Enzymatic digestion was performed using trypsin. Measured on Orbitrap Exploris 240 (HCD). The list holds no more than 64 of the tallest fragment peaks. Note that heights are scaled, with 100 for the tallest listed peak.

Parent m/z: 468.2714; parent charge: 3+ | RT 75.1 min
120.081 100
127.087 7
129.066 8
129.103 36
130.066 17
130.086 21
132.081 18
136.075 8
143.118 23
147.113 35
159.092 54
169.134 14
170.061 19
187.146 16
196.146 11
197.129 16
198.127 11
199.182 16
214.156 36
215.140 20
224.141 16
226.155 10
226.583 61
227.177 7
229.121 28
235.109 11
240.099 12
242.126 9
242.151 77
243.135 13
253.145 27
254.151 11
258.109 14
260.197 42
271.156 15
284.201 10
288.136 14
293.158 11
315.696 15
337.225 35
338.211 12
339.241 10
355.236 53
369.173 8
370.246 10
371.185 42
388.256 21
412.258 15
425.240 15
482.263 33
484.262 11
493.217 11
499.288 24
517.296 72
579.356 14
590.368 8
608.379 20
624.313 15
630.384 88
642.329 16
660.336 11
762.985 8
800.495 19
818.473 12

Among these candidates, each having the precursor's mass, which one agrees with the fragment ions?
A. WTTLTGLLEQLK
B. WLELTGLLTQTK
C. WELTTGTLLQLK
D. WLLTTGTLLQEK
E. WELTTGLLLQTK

Chosen: A (WTTLTGLLEQLK). Matched ions (b and y): 9 for A, 1 for B, 3 for C, 4 for D and 1 for E.

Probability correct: 0.99
Fragment assignments: 129.10 y1-H2O; 130.09 y1-NH3; 147.11 y1; 159.09 W immonium; 260.20 y2; 288.14 b2; 315.70 y5 2+; 370.25 y3-H2O; 388.26 y3; 484.26 b4-H2O; 499.29 y4-H2O; 517.30 y4; 630.38 y5; 642.33 b6-H2O; 660.34 b6; 800.50 y7